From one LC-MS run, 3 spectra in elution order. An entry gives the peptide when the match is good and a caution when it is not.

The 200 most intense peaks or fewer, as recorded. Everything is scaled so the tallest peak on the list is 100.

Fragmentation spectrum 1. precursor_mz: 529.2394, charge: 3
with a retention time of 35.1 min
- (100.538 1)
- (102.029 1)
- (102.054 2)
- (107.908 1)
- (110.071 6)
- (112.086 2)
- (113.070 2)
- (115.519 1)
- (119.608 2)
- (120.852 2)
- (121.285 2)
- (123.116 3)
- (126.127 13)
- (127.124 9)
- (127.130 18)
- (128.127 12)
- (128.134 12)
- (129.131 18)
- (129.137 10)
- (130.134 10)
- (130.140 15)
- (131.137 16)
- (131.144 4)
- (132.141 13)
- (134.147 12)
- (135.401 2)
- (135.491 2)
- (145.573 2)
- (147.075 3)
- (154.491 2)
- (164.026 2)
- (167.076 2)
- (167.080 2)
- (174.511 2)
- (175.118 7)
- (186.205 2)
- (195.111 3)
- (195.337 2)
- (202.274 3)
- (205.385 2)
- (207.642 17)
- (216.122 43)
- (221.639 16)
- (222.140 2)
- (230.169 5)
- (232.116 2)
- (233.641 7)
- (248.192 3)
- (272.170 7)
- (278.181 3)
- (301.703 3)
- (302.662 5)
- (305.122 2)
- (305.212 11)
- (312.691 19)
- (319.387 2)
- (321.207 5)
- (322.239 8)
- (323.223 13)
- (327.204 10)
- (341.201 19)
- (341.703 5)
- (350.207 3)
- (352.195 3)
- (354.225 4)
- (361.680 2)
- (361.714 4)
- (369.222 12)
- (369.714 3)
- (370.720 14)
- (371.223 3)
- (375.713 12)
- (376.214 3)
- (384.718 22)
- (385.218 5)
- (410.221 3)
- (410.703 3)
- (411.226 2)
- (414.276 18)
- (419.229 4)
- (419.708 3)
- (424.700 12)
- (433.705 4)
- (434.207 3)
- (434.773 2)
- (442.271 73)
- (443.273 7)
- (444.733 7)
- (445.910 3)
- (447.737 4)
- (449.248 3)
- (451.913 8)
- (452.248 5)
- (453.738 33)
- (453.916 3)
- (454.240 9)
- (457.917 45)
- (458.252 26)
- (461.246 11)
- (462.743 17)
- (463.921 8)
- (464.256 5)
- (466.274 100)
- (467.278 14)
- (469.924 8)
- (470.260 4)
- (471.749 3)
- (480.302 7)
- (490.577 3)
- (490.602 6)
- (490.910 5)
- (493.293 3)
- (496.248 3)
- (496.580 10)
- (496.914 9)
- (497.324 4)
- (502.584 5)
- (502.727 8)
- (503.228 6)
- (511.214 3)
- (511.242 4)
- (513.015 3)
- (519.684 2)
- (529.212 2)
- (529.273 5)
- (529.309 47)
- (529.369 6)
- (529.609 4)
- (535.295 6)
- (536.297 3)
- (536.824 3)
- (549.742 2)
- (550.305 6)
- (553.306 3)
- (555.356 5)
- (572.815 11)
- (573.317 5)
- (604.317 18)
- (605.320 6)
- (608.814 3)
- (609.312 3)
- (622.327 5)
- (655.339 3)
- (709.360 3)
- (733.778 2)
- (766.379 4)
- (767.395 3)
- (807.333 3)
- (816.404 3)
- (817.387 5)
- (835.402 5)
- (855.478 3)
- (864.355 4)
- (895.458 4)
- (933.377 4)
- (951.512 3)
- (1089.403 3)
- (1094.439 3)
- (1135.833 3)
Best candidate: (+304.21)-HLS(+79.97)GSSS(+79.97)PPPR
Probability: 0.65
Close rivals: (+304.21)-HLS(+79.97)GSS(+79.97)SPPPR (0.30)
Same sequence; the site is what is uncertain.
Ion assignments under the best match: 110.071 = imm H, 112.086 = imm R-NH3, 126.127 = tag reporter, 127.124 = tag reporter, 127.130 = tag reporter, 128.127 = tag reporter, 128.134 = tag reporter, 129.131 = tag reporter, 129.137 = tag reporter, 130.134 = tag reporter, 130.140 = tag reporter, 131.137 = tag reporter, 131.144 = tag reporter, 132.141 = tag reporter, 134.147 = tag reporter, 175.118 = y1, 195.111 = int. PP, 221.639 = b1++, 222.140 = b1++ 13C, 233.641 = y4++, 272.170 = y2, 278.181 = b2++, 305.212 = intact tag, 312.691 = b3-H3PO4++, 341.201 = b4-H3PO4++, 341.703 = b4-H3PO4++ 13C, 352.195 = y3-NH3, 361.680 = b3++, 369.222 = y3, 384.718 = b5-H3PO4++, 385.218 = b5-H3PO4++ 13C, 414.276 = a1, 424.700 = b5-H2O++, 433.705 = b5++, 434.207 = b5++ 13C, 442.271 = b1, 443.273 = b1 13C, 449.248 = y4-NH3, 466.274 = y4, 467.278 = y4 13C, 496.580 = parent-H3PO4+++, 496.914 = parent-H3PO4+++ 13C, 535.295 = y5-H3PO4, 536.297 = y5-H3PO4 13C, 555.356 = b2, 622.327 = y6-H3PO4, 709.360 = y7-H3PO4, 766.379 = y8-H3PO4, 807.333 = y7, 864.355 = y8, 933.377 = y9-H3PO4

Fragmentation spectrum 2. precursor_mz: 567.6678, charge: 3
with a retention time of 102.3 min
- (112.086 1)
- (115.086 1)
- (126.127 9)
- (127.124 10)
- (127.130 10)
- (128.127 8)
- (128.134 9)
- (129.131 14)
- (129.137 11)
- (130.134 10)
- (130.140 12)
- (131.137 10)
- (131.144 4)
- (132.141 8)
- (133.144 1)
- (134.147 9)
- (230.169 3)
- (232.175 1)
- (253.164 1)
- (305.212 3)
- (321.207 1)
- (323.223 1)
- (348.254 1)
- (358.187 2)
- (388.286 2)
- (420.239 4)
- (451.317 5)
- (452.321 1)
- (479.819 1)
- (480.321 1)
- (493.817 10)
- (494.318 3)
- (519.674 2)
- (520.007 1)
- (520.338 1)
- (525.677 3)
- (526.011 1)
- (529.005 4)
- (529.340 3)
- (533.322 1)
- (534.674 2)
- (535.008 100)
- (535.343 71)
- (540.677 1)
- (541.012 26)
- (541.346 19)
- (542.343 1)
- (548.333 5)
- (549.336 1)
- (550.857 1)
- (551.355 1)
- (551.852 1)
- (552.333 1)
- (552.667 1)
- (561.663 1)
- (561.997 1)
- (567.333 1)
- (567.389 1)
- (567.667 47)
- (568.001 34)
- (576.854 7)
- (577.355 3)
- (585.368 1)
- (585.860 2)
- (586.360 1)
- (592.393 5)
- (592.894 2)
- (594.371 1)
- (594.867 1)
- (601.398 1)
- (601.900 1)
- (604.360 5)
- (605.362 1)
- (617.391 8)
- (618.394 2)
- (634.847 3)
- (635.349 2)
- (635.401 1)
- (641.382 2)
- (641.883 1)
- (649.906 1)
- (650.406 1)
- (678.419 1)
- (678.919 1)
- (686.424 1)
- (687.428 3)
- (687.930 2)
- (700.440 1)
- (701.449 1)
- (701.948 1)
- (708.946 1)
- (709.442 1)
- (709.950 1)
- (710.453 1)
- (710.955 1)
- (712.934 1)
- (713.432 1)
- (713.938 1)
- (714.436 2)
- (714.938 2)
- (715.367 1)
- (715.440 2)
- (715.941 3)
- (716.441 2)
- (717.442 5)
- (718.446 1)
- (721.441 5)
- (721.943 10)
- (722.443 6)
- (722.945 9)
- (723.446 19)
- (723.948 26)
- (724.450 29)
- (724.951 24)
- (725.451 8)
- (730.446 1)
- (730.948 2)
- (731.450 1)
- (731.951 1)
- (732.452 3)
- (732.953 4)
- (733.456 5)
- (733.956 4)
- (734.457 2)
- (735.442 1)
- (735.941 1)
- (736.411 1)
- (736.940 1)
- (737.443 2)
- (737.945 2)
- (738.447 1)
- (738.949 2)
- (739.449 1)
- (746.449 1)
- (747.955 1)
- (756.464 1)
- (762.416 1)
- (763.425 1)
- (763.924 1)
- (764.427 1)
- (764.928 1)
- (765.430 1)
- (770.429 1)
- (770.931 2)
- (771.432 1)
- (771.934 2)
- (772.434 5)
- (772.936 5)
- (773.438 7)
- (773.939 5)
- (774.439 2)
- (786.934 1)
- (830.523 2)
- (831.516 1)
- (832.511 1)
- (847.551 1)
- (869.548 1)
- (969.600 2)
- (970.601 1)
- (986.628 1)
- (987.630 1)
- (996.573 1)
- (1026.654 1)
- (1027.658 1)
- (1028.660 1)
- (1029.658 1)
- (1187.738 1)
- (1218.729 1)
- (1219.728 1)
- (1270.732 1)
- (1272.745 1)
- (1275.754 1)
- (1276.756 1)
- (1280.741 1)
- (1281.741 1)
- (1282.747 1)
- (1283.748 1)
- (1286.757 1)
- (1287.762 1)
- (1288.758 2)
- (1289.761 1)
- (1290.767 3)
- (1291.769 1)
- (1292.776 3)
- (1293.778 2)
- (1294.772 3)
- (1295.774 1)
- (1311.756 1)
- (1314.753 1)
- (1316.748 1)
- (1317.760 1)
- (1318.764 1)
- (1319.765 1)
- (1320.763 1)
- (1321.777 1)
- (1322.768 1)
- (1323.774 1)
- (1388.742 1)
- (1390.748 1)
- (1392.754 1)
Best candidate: (+304.21)-DLALLRPS(+79.97)K(+304.21)
Probability: 0.99
Close rivals: none close
Elemental formula: C61[13C]14H132N15[15N]4O22P | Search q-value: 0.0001
Ion assignments: 112.086 = imm R-NH3, 126.127 = tag reporter, 127.124 = tag reporter, 127.130 = tag reporter, 128.127 = tag reporter, 128.134 = tag reporter, 129.131 = tag reporter, 129.137 = tag reporter, 130.134 = tag reporter, 130.140 = tag reporter, 131.137 = tag reporter, 131.144 = tag reporter, 132.141 = tag reporter, 133.144 = tag reporter, 134.147 = tag reporter, 305.212 = intact tag, 358.187 = y3++, 420.239 = b1, 451.317 = y1, 452.321 = y1 13C, 493.817 = b6++, 494.318 = b6++ 13C, 533.322 = b2, 535.008 = parent-H3PO4+++, 535.343 = parent-H3PO4+++ 13C, 542.343 = b7++, 561.663 = parent-H2O+++, 561.997 = parent-H2O+++ 13C, 567.667 = parent+++, 568.001 = parent+++ 13C, 576.854 = b8-H3PO4++, 577.355 = b8-H3PO4++ 13C, 592.393 = y8-H3PO4++, 592.894 = y8-H3PO4++ 13C, 604.360 = b3, 605.362 = b3 13C, 617.391 = y3-H3PO4, 618.394 = y3-H3PO4 13C, 641.382 = y8++, 641.883 = y8++ 13C, 715.367 = y3, 717.442 = b4, 718.446 = b4 13C, 830.523 = b5, 969.600 = b6-NH3, 970.601 = b6-NH3 13C, 986.628 = b6, 987.630 = b6 13C

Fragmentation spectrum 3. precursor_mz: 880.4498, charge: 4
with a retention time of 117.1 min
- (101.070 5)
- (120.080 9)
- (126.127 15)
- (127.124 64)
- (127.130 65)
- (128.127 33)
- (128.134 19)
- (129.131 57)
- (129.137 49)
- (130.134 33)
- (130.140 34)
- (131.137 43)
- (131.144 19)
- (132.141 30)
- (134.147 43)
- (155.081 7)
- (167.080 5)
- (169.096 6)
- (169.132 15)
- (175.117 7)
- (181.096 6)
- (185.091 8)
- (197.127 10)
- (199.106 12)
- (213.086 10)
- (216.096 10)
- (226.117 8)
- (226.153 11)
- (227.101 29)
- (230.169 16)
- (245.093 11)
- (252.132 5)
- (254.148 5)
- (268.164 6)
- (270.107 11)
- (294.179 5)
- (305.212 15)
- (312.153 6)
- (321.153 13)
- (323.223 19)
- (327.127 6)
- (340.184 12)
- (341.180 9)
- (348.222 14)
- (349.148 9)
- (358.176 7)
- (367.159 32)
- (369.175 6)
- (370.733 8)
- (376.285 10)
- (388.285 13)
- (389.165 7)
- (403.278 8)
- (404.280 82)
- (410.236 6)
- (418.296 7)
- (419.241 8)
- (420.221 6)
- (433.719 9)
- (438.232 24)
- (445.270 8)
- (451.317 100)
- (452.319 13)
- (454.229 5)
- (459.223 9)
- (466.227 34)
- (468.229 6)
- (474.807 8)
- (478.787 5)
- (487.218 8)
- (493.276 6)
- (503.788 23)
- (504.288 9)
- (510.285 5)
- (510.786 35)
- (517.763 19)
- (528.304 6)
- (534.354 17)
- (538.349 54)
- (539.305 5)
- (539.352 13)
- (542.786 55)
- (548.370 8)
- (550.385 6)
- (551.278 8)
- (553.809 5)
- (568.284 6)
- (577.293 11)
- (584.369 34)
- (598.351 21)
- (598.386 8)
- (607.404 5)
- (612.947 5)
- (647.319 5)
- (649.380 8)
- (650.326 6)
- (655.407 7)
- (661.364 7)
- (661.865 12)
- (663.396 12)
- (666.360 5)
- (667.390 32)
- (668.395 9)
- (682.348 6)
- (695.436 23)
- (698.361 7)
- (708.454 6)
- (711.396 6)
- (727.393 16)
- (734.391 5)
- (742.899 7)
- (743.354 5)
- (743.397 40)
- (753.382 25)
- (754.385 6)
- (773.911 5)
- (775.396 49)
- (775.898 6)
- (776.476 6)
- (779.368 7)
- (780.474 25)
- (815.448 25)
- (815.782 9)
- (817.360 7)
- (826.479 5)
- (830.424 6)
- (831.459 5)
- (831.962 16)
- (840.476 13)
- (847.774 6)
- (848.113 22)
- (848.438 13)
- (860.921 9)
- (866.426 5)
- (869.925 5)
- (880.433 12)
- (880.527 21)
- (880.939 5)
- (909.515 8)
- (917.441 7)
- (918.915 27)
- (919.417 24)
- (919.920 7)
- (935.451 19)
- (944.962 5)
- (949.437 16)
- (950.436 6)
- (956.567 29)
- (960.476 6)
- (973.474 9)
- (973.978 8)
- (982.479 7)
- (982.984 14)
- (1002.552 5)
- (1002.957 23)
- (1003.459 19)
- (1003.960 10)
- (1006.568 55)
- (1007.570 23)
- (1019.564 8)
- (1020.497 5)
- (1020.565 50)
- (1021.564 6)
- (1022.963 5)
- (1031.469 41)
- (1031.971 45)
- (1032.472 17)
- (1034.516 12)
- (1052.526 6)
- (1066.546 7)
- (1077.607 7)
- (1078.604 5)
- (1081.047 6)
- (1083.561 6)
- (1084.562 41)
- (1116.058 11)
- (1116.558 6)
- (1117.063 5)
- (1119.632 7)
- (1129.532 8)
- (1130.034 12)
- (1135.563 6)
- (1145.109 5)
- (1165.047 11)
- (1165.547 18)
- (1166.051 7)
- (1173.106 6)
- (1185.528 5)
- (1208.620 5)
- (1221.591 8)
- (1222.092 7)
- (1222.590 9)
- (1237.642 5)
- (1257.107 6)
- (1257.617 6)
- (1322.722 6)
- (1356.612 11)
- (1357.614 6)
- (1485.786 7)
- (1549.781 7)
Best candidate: (+304.21)-SEEETS(+79.97)PLVTHQNPAGPVAIAPELESK(+304.21)
Probability: 0.65
Close rivals: (+304.21)-SEEET(+79.97)SPLVTHQNPAGPVAIAPELESK(+304.21) (0.30)
Same sequence; the site is what is uncertain.
Ion assignments under the best match: 101.070 = imm Q, 126.127 = tag reporter, 127.124 = tag reporter, 127.130 = tag reporter, 128.127 = tag reporter, 128.134 = tag reporter, 129.131 = tag reporter, 129.137 = tag reporter, 130.134 = tag reporter, 130.140 = tag reporter, 131.137 = tag reporter, 131.144 = tag reporter, 132.141 = tag reporter, 134.147 = tag reporter, 226.117 = int. PAG, 254.148 = int. GPV, 268.164 = int. PVA, 305.212 = intact tag, 340.184 = int. PEL, 451.317 = y1, 452.319 = y1 13C, 493.276 = int. PAGPVA, 503.788 = y6++, 504.288 = y6++ 13C, 538.349 = y2, 539.305 = y7++, 539.352 = y2 13C, 649.380 = y3-H2O, 650.326 = b3, 667.390 = y3, 668.395 = y3 13C, 779.368 = b4, 780.474 = y4, 869.925 = b13-H3PO4++, 909.515 = y5, 918.915 = b13++, 919.417 = b13++ 13C, 919.920 = b13++ 13C2, 949.437 = b6-H3PO4, 950.436 = b6-H3PO4 13C, 982.479 = b16-H3PO4++, 982.984 = b16-H3PO4++ 13C, 1002.957 = b15++, 1003.459 = b15++ 13C, 1003.960 = b15++ 13C2, 1006.568 = y6, 1007.570 = y6 13C, 1022.963 = b16-NH3++, 1031.469 = b16++, 1031.971 = b16++ 13C, 1032.472 = b16++ 13C2, 1077.607 = y7, 1078.604 = y7 13C, 1116.058 = b19-H3PO4++, 1116.558 = b19-H3PO4++ 13C, 1117.063 = b19-H3PO4++ 13C2, 1129.532 = b18++, 1130.034 = b18++ 13C, 1165.047 = b19++, 1165.547 = b19++ 13C, 1166.051 = b19++ 13C2, 1221.591 = b20++, 1222.092 = b20++ 13C, 1222.590 = b20++ 13C2, 1257.107 = b21++, 1257.617 = b21++ 13C, 1356.612 = b9, 1357.614 = b9 13C

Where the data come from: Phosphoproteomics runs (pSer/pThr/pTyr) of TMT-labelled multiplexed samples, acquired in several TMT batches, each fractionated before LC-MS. The proteins underwent trypsin digestion. Acquired with HCD fragmentation.